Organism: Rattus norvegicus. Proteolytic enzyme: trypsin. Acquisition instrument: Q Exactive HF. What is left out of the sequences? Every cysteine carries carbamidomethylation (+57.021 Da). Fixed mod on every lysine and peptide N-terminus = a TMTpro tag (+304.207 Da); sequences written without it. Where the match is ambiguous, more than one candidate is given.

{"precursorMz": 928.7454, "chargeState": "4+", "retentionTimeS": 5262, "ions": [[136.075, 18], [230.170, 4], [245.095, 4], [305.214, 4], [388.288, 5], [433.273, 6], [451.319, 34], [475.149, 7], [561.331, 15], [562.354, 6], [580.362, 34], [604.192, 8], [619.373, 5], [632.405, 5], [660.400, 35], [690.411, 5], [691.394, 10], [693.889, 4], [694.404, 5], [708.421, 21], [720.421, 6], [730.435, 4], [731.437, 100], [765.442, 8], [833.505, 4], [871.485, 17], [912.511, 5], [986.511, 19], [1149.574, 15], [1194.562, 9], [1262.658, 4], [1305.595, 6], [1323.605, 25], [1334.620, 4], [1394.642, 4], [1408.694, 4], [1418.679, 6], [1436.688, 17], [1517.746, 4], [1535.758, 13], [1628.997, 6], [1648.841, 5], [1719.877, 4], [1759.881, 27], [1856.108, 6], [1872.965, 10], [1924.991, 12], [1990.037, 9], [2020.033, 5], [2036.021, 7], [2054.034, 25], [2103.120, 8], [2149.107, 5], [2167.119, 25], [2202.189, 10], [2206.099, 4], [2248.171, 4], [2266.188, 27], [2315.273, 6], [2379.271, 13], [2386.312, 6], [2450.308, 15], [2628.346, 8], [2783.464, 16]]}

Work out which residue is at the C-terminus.
K (lysine).

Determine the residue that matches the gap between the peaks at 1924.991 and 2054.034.
The step is 129.043; glutamate (E) has residue mass 129.043 and matches it.

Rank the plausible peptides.
#1 QQVAPM(ox)DDETGKELVLALYDYQEK (confidence 0.99)

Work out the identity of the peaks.
136.075 (Y immonium); 245.095 (int PM(ox)); 305.214 (intact tag); 433.273 (b1); 451.319 (y1); 475.149 (int PM(ox)DD); 561.331 (b2); 562.354 (y2-H2O); 580.362 (y2); 604.192 (int PM(ox)DDE); 619.373 (int GKE); 632.405 (a3); 660.400 (b3); 690.411 (y3-H2O); 691.394 (y3-NH3); 708.421 (y3); 720.421 (int ETGK); 731.437 (b4); 871.485 (y4); 986.511 (y5); 1149.574 (y6); 1262.658 (y7); 1334.620 (b9); 1924.991 (b12); 1990.037 (b13-CH4SO); 2036.021 (b13-H2O); 2054.034 (b13); 2103.120 (b14-CH4SO); 2149.107 (b14-H2O); 2167.119 (b14); 2202.189 (b15-CH4SO); 2248.171 (b15-H2O); 2266.188 (b15); 2315.273 (b16-CH4SO); 2379.271 (b16); 2386.312 (b17-CH4SO); 2450.308 (b17)

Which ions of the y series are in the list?
y1, y2, y3, y4, y5, y6 and y7.

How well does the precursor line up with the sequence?
That is an error of -0.3 ppm, since the calculated m/z is 928.7456.

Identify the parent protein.
Spectrin alpha chain, non-erythrocytic 1 (Sptan1, P16086), residues 958 to 981; the same sequence is also encoded elsewhere (other genes: 2).